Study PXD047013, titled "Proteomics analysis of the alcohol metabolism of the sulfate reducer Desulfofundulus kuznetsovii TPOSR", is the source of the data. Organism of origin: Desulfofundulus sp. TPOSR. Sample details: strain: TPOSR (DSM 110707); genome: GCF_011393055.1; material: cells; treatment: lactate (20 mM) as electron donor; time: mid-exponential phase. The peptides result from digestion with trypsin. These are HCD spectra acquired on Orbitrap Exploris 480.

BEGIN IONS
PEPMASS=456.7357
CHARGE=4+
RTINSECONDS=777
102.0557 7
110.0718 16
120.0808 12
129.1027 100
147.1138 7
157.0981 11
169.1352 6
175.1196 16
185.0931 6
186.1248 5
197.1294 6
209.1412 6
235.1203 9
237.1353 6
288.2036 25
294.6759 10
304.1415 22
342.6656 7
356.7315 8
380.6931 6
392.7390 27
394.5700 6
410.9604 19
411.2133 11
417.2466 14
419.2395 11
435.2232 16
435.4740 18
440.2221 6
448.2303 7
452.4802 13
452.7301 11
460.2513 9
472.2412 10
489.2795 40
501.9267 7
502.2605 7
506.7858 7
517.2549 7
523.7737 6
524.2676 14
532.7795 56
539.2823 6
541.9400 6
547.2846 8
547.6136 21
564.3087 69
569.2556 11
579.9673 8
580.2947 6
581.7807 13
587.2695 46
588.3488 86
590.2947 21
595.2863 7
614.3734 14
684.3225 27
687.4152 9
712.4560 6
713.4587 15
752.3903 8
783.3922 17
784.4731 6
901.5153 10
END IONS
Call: S[-18.0106]PHVNKDSREQFEIR
Probability correct: 80%
Peak annotations: y8++ (532.7795), y2 (288.2036), b3 (304.1415), y9++ (590.2947), Imm-H (110.0718), y1 (175.1196), y3 (417.2466), y8-NH3++ (524.2676), precursor-NH3++++ (452.4802), y9-NH3++ (581.7807), Imm-F (120.0808), precursor-NH3++++ isotope (452.7301), y6++ (411.2133), y4-NH3 (547.2846), y12-NH3++ (752.3903), b9++ (502.2605), Imm-E (102.0557), int(PHVN) (448.2303), b5 (517.2549), y8-H2O++ (523.7737), b7++ (380.6931)